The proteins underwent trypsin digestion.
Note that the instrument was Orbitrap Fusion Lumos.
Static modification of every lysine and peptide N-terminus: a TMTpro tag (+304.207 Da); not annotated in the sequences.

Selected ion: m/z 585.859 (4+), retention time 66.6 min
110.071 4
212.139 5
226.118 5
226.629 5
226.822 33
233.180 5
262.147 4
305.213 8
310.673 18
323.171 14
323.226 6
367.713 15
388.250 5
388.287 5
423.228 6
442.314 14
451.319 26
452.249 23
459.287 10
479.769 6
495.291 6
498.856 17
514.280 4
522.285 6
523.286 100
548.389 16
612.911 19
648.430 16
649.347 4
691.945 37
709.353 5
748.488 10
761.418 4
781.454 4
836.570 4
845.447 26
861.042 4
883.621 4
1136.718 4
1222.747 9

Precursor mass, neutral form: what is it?
The neutral mass is 2339.407 Da, from (m/z − 1.00728) × 4.

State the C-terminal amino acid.
Residue: lysine (K).

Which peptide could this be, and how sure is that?
M[+15.9949]APPQISAEVLKK
Confidence: confident
Lower-ranked matches: nothing close

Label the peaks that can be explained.
226.118 internal-PQ | 305.213 intact tag | 323.171 internal-PPQ | 442.314 y2 2+ | 451.319 y1 | 452.249 b1 | 459.287 b2-CH4SO | 495.291 a2 | 498.856 y3 2+ | 523.286 b2 | 548.389 y4 2+ | 612.911 y5 2+ | 648.430 y6 2+ | 691.945 y7 2+ | 748.488 y8 2+ | 781.454 b5-CH4SO | 845.447 b5 | 861.042 y10 2+ | 883.621 y2

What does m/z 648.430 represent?
At m/z 648.430: y6 2+, corresponding to the last 6 residues (AEVLKK), charge 2+.

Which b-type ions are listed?
b1, b2 and b5.

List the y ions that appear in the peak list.
y1, y2, y3, y4, y5, y6, y7, y8 and y10.

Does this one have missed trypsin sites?
The peptide has 1, after K12.